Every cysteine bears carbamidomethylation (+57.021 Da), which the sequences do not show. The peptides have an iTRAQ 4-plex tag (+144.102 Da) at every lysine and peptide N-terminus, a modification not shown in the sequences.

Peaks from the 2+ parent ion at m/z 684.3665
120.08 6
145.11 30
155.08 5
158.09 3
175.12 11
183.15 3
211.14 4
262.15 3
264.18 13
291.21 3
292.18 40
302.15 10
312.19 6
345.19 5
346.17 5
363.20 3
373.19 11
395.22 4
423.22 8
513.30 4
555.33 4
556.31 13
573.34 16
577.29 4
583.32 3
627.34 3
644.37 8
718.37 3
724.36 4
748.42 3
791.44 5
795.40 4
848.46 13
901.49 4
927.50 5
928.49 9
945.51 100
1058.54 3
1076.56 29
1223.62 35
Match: FMPGFAPLTSR 99%
Mods: only the fixed ones; Elemental formula: C61[13C]3H98N15[15N]O15S; Calculated monoisotopic mass: 1366.7189 Da; Precursor error: -0.4 ppm; Share of listed intensity explained: 88%; Bond coverage: 9 of 10; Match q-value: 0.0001; Observed mass: 1366.718 Da; Cleavage: one end was not made by the enzyme
Fragment annotation:
120.08 6 imm(F)
145.11 30 tag ion
155.08 5 PG internal
158.09 3 y1-NH3
175.12 11 y1
183.15 3 PL-CO internal
211.14 4 PL internal
262.15 3 y2
264.18 13 a1
291.21 3 ?
292.18 40 b1
302.15 10 PGF internal
312.19 6 PLT internal
345.19 5 y3-H2O
346.17 5 y3-NH3
363.20 3 y3
373.19 11 PGFA internal
395.22 4 a2
423.22 8 b2
513.30 4 ?
555.33 4 y5-H2O
556.31 13 y5-NH3
573.34 16 y5
577.29 4 b4
583.32 3 PGFAPL internal
627.34 3 y6-NH3
644.37 8 y6
718.37 3 ?
724.36 4 b5
748.42 3 ?
791.44 5 y7
795.40 4 b6
848.46 13 y8
901.49 4 ?
927.50 5 y9-H2O
928.49 9 y9-NH3
945.51 100 y9
1058.54 3 y10-H2O
1076.56 29 y10
1223.62 35 ?

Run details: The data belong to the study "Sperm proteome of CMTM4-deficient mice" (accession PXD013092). The sample under study is from Mus musculus. Conditions of this sample: material: sperm; itraq mix: Cmtm4 knockout and wild type. Proteolytic enzyme: trypsin. Note that the instrument was Q Exactive.